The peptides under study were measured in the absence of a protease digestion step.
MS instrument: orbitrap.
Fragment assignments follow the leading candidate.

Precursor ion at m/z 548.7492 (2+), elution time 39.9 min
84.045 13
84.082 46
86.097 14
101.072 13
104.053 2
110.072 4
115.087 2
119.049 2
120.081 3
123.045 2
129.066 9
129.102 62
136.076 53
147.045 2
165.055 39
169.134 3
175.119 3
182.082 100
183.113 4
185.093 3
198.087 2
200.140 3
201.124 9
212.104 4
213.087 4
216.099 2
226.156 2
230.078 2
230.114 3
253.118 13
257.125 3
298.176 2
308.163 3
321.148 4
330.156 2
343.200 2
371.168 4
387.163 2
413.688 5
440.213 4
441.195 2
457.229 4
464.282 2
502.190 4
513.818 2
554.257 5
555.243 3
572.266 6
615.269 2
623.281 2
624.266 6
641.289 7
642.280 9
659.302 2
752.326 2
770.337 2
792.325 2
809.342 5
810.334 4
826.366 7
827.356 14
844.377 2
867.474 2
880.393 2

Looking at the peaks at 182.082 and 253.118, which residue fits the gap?
Gap 71.036: alanine (A), residue mass 71.037.

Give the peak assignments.
182.082 -> y1 | 136.076 -> Imm-Y | 827.356 -> b8-NH3 | 86.097 -> Imm-L/I | 84.045 -> Imm-Q-NH3 | 101.072 -> a1 | 253.118 -> y2 | 642.280 -> b6-NH3 | 129.066 -> int GA | 826.366 -> b8-H2O | 641.289 -> b6-H2O | 572.266 -> b5 | 554.257 -> b5-H2O | 213.087 -> b2-NH3 | 212.104 -> b2-H2O | 440.213 -> b4-H2O | 230.114 -> b2 | 555.243 -> b5-NH3 | 257.125 -> int QGA | 844.377 -> b8 | 770.337 -> b7-NH3 | 659.302 -> b6 | 387.163 -> int NSQG | 343.200 -> b3 | 216.099 -> int SQ | 198.087 -> int SQ-H2O | 230.078 -> int DN | 441.195 -> b4-NH3

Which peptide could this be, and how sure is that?
- QTIDNSQGAY: 99%

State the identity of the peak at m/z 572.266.
m/z 572.266 is labelled b5, which refers to the first 5 residues (QTIDN), charge 1+.